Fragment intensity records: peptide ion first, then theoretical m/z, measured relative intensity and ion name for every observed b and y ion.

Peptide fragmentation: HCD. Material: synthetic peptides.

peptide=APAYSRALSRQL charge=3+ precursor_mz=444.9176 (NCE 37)
132.1019 / 30 (y1)
169.0972 / 100 (b2)
422.2616 / 10 (y7²⁺)
465.7776 / 60 (y8²⁺)
503.2936 / 50 (y4)
547.3093 / 340 (y9²⁺)
582.8278 / 999 (y10²⁺)
616.3777 / 30 (y5)
631.3542 / 190 (y11²⁺)
687.4148 / 80 (y6)

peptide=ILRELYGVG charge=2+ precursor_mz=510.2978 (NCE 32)
175.1077 / 80 (y2)
232.1292 / 10 (y3)
383.2765 / 30 (b3)
512.3191 / 50 (b4)
625.4032 / 110 (b5)
788.4665 / 140 (b6)
793.4203 / 60 (y7)
845.4880 / 999 (b7)
906.5043 / 40 (y8)

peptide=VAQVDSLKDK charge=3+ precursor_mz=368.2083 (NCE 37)
147.1128 / 379 (y1)
171.1128 / 284 (b2)
252.1630 / 21 (y4²⁺)
262.1397 / 999 (y2)
295.6790 / 95 (y5²⁺)
299.1714 / 84 (b3)
353.1925 / 74 (y6²⁺)
390.2347 / 841 (y3)
402.7267 / 11 (y7²⁺)
503.3188 / 263 (y4)
590.3508 / 484 (y5)
705.3777 / 484 (y6)
804.4462 / 231 (y7)

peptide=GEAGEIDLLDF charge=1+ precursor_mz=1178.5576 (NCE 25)
187.0713 / 50 (b2)
258.1085 / 200 (b3)
281.1132 / 40 (y2)
315.1299 / 30 (b4)
394.1973 / 70 (y3)
444.1725 / 270 (b5)
557.2566 / 400 (b6)
622.3083 / 50 (y5)
672.2835 / 689 (b7)
735.3923 / 70 (y6)
785.3676 / 999 (b8)
898.4517 / 679 (b9)
921.4564 / 30 (y8)
992.4935 / 50 (y9)
1013.4786 / 410 (b10)

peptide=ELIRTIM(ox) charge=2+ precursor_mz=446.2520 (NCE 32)
166.0532 / 999 (y1)
243.1339 / 90 (b2)
279.1373 / 70 (y2)
512.3191 / 30 (b4)
536.2861 / 509 (y4)
613.3668 / 90 (b5)
649.3702 / 599 (y5)
726.4509 / 80 (b6)
762.4542 / 60 (y6)

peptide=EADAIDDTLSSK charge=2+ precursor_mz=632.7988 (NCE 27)
147.1128 / 20 (y1)
201.0870 / 110 (b2)
234.1448 / 60 (y2)
316.1139 / 130 (b3)
321.1768 / 160 (y3)
387.1510 / 150 (b4)
434.2609 / 50 (y4)
439.7269 / 40 (y8²⁺)
500.2351 / 40 (b5)
532.7590 / 10 (y10²⁺)
535.3086 / 80 (y5)
650.3356 / 130 (y6)
765.3625 / 999 (y7)
878.4465 / 400 (y8)
949.4836 / 130 (y9)
1064.5106 / 200 (y10)
1135.5477 / 10 (y11)

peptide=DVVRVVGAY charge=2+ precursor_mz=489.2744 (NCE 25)
182.0812 / 919 (y1)
215.1026 / 180 (b2)
253.1183 / 160 (y2)
310.1397 / 120 (y3)
314.1711 / 20 (b3)
363.2189 / 40 (b7²⁺)
398.7374 / 30 (b8²⁺)
409.2082 / 40 (y4)
470.2722 / 50 (b4)
508.2766 / 10 (y5)
569.3406 / 120 (b5)
664.3777 / 160 (y6)
668.4090 / 539 (b6)
725.4304 / 370 (b7)
763.4461 / 599 (y7)
796.4676 / 999 (b8)